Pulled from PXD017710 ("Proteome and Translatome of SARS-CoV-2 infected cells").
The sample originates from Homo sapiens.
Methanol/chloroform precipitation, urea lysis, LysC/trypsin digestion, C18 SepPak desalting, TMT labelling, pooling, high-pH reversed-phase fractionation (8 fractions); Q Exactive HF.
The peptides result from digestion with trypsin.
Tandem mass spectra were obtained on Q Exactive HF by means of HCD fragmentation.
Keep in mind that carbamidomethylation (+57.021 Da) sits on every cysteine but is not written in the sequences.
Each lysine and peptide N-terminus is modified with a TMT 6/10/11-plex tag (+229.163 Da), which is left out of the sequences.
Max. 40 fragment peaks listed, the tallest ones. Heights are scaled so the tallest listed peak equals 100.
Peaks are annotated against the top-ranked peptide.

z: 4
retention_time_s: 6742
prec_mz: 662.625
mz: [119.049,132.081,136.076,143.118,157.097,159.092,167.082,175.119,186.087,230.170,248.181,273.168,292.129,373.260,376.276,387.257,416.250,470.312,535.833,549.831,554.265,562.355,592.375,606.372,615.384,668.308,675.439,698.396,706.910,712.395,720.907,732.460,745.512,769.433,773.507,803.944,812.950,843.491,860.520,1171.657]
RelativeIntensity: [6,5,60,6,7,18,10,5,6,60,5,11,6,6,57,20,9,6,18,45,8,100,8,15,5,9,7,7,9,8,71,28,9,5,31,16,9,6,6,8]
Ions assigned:
- y2, 562.36
- b8^2+, 720.91
- whole tag, 230.17
- imm(Y), 136.08
- y1, 376.28
- b5^2+, 549.83
- b2, 773.51
- y4, 732.46
- b2^2+, 387.26
- imm(W), 159.09
- b10-18^2+, 803.94
- b6^2+, 606.37
- y2-17^2+, 273.17
- b1, 416.25
- a2, 745.51
- int(PPMIDN), 668.31
- b10^2+, 812.95
- int(PPMID), 554.27
- b8-17^2+, 712.40
- y3, 675.44
- int(QG), 186.09
- int(YQ), 292.13
- y5-17, 843.49
- y5, 860.52
- b9^2+, 769.43
Candidate: WKPPMIDNPSYQGIWK, probability 99%
Modifications: only the fixed ones | Molecular formula: C117[13C]12H194N25[15N]3O29S | Matched intensity: 85% | Cleavages seen: 12 of 15 | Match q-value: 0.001 | Source protein: Calnexin (CANX, P27824) | Protein positions: 383-398 | Organism: Homo sapiens | Neutral mass: 2646.471 Da